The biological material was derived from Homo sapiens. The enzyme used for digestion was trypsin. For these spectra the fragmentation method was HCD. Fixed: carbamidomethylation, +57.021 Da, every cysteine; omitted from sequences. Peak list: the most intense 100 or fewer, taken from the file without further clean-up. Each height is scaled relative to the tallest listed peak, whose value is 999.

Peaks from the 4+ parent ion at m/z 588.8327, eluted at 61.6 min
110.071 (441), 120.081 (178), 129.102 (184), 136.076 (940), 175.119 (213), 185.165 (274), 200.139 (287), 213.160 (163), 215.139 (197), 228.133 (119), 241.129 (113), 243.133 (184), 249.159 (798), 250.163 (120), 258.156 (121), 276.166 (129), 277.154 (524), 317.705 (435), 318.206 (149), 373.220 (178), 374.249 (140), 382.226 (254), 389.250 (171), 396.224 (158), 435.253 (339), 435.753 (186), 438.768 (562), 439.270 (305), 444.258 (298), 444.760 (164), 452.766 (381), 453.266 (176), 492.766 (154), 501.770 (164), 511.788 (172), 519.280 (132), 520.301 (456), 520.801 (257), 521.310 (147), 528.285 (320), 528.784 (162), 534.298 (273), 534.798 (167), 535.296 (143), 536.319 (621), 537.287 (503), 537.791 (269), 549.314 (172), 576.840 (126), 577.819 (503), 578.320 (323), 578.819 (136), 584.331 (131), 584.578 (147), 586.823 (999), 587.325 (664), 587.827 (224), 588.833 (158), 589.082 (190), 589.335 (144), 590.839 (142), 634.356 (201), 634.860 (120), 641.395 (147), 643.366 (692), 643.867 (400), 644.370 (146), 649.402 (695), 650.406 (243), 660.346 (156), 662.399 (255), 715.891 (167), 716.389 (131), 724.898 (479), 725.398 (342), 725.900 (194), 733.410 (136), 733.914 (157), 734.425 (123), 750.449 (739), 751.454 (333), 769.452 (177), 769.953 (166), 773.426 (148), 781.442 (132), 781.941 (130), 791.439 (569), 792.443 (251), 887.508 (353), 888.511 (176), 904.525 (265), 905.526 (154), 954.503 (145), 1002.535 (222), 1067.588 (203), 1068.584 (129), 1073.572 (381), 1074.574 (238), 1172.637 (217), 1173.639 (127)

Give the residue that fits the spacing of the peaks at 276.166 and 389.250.
Observed 113.084, residue mass 113.084, matched to leucine or isoleucine (L/I).

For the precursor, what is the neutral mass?
With 1.00728 as the proton mass, (m/z − 1.00728) × 4 = 2351.302 Da.

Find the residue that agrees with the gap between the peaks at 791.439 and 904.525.
Between the peaks lies a gap of 113.086, matching leucine or isoleucine (L/I), for which the residue mass is 113.084.

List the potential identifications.
1) TRKYLELYIVADHTLFLTR (99%)

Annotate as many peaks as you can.
586.823 [y(10)^2+] | 136.076 [imm(Y)] | 249.159 [int. YL-CO] | 750.449 [y(6)] | 649.402 [y(5)] | 643.366 [y(11)^2+] | 587.325 [y(10)^2+ M+1] | 536.319 [y(4)] | 791.439 [b(6)] | 277.154 [int. YL] | 537.287 [y(9)^2+] | 577.819 [y(10)-H2O^2+] | 724.898 [y(12)^2+] | 110.071 [imm(H)] | 643.867 [y(11)^2+ M+1] | 452.766 [b(7)^2+] | 1073.572 [y(9)] | 887.508 [y(7)] | 725.398 [y(12)^2+ M+1] | 435.253 [y(7)-H2O^2+] | 751.454 [y(6) M+1] | 578.320 [y(10)-H2O^2+ M+1] | 528.285 [y(9)-H2O^2+] | 444.258 [y(7)^2+] | 185.165 [int. IV-CO] | 534.298 [b(8)^2+] | 537.791 [y(9)^2+ M+1] | 904.525 [b(7)] | 662.399 [b(5)] | 792.443 [b(6) M+1] | 650.406 [y(5) M+1] | 1074.574 [y(9) M+1] | 587.827 [y(10)^2+ M+2] | 1002.535 [y(8)] | 1172.637 [y(10)] | 175.119 [y(1)] | 1067.588 [b(8)] | 634.356 [y(11)-H2O^2+] | 215.139 [int. TL] | 725.900 [y(12)^2+ M+2] | 589.082 [prec^4+ M+1] | 435.753 [y(7)-H2O^2+ M+1] | 243.133 [int. LE] | 120.081 [imm(F)] | 888.511 [y(7) M+1] | 453.266 [b(7)^2+ M+1] | 549.314 [b(4)] | 389.250 [y(3)] | 534.798 [b(8)^2+ M+1] | 715.891 [y(12)-H2O^2+] | 444.760 [y(7)^2+ M+1] | 501.770 [y(8)^2+] | 213.160 [int. IV] | 528.784 [y(9)-H2O^2+ M+1] | 396.224 [b(6)^2+] | 588.833 [prec^4+] | 733.914 [b(12)^2+ M+1] | 905.526 [b(7) M+1] | 492.766 [y(8)-H2O^2+] | 773.426 [b(6)-H2O] | 584.578 [prec-NH3^4+] | 644.370 [y(11)^2+ M+2] | 589.335 [prec^4+ M+2] | 535.296 [b(8)^2+ M+2] | 590.839 [b(9)^2+] | 578.819 [y(10)-H2O^2+ M+2] | 733.410 [b(12)^2+] | 519.280 [int. YLEL] | 781.442 [y(13)^2+] | 716.389 [y(12)-H2O^2+ M+1] | 584.331 [prec-H2O^4+] | 781.941 [y(13)^2+ M+1] | 1068.584 [b(8) M+1] | 276.166 [y(2)] | 1173.639 [y(10) M+1] | 258.156 [b(2)] | 250.163 [int. YL-CO M+1] | 634.860 [y(11)-H2O^2+ M+1] | 241.129 [b(2)-NH3]